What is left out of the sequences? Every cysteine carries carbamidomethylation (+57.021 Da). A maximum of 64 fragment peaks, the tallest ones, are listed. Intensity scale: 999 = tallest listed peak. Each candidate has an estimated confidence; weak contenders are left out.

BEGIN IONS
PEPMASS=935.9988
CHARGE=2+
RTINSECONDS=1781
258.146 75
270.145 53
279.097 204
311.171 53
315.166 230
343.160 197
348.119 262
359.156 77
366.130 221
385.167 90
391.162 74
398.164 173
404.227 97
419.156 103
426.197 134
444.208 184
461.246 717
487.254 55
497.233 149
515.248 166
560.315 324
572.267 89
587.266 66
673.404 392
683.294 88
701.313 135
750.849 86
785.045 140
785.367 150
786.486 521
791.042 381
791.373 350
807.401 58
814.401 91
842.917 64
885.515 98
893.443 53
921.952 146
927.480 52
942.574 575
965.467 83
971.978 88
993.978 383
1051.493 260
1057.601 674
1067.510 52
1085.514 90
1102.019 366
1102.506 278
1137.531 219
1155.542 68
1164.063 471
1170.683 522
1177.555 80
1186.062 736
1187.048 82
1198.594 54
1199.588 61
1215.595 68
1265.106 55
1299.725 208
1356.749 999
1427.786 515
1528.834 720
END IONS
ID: DAGVTAGELDGVILVGGATR, secure, 99%
Elemental formula: C79H135N23O29
Calculated monoisotopic mass: 1869.9796 Da
Precursor mass error: +1.8 ppm
Explained intensity: 58%
Protein: Chaperone protein HscA homolog (hscA, A0AAE6KU30)
Measured neutral mass: 1869.983 Da
Order not shown by the fragments: D1-V4, G11-V12, G17-R20
Annotation: 258.146 int. GVT; 315.166 a4; 343.160 b4; 359.156 int. TAGE; 404.227 y4; 426.197 b5-H2O; 444.208 b5; 461.246 y5; 487.254 a6; 497.233 b6-H2O; 515.248 b6; 560.315 y6; 572.267 b7; 673.404 y7; 683.294 b8-H2O; 701.313 b8; 786.486 y8; 814.401 b9; 927.480 parent-NH3++; 942.574 y10; 1057.601 y11; 1067.510 b12-H2O; 1085.514 b12; 1170.683 y12; 1198.594 b13; 1199.588 b13 isotope; 1299.725 y13; 1356.749 y14; 1427.786 y15; 1528.834 y16

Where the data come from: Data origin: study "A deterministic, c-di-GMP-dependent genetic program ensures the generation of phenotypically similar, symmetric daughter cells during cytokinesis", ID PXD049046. Origin (species): Myxococcus xanthus. Sample details: material: cells; treatment: biotin 100 µM and cephalexin 35 µg/ml; time: 4 h; medium: 1% CTT liquid medium; extract: streptavidin enrichment of biotinylated proteins, on-bead tryptic digest. The protease used was trypsin. Measured on Orbitrap Exploris 480 (HCD).